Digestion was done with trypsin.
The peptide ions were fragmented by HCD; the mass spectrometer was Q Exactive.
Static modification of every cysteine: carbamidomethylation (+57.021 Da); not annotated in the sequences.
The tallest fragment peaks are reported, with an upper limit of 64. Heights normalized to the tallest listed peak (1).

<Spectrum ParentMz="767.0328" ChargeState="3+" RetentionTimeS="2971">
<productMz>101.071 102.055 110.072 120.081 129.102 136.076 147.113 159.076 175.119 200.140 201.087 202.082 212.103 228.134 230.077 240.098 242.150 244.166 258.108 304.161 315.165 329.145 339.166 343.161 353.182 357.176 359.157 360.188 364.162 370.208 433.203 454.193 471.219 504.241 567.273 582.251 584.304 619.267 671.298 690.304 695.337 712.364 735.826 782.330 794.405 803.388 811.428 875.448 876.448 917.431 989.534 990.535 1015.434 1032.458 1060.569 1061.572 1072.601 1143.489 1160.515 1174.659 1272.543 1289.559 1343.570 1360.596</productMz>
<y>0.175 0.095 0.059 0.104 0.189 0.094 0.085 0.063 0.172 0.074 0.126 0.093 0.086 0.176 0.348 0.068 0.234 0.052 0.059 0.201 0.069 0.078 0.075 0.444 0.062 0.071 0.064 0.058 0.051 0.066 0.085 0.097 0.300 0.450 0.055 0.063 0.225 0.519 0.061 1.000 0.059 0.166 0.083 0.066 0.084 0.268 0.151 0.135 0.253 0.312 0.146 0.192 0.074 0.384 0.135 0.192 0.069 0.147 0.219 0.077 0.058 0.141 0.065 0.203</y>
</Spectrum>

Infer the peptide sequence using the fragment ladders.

Precursor at m/z 767.0328 and 3+, hence neutral mass 2298.077 Da.

Reading the y ions from the C-terminus, with water plus a proton (19.018) as the start:
y1 175.119: +156.101 = R
y2 304.161: +129.042 = E
y3 433.203: +129.042 = E
y4 504.241: +71.038 = A
y5 619.267: +115.026 = D
y6 690.304: +71.037 = A
y7 803.388: +113.084 = L/I
y8 917.431: +114.043 = N
y9 1032.458: +115.027 = D
y10 1160.515: +128.057 = Q
y11 1289.559: +129.044 = E
y12 1360.596: +71.037 = A
Subtract the last y ion from the whole peptide (MH+): 938.49 = a gap, not read here

b series, reading in from the N-terminus, initial value a proton (1.007):
b2 230.077: +229.070 = tentatively D + N, order unknown
b3 343.161: +113.084 = L/I
b4 471.219: +128.058 = Q
b5 584.304: +113.085 = L/I
b6 712.364: +128.060 = Q
b7 811.428: +99.064 = V

Between the cleavages of b 811.428 and y 1360.596, by the precursor mass: 128.07 = Q

The steps fix <229.070>LQLQVQAEQDNLADAEER, where a mass stands for residues that they leave open. L stands for leucine or isoleucine, which have the same mass.

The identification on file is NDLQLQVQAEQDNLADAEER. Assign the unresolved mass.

229.070 = ND (calculated 229.070)
Total: 2298.072 Da calculated, 2298.077 Da from the precursor.

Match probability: 99%
Interpreted peaks: 690.304 = y6, 619.267 = y5, 504.241 = y4, 343.161 = b3, 1032.458 = y9, 230.077 = b2, 917.431 = y8, 471.219 = b4, 803.388 = y7, 242.150 = internal LQ, 584.304 = b5, 1160.515 = y10, 1360.596 = y12, 304.161 = y2, 228.134 = internal QV, 101.071 = Imm-Q, 175.119 = y1, 712.364 = b6, 811.428 = b7, 1143.489 = y10-NH3, 1289.559 = y11, 201.087 = internal AE, 454.193 = b4-NH3, 102.055 = Imm-E, 202.082 = a2, 433.203 = y3, 794.405 = b7-NH3, 735.826 = y13-H2O++, 329.145 = internal QAE, 200.140 = internal QV-CO, 1015.434 = y9-NH3, 357.176 = internal DLQ, 315.165 = a3, 240.098 = internal EQ-H2O, 370.208 = internal QLQ, 1343.570 = y12-NH3, 258.108 = internal EQ, 695.337 = b6-NH3, 1272.543 = y11-NH3, 567.273 = b5-NH3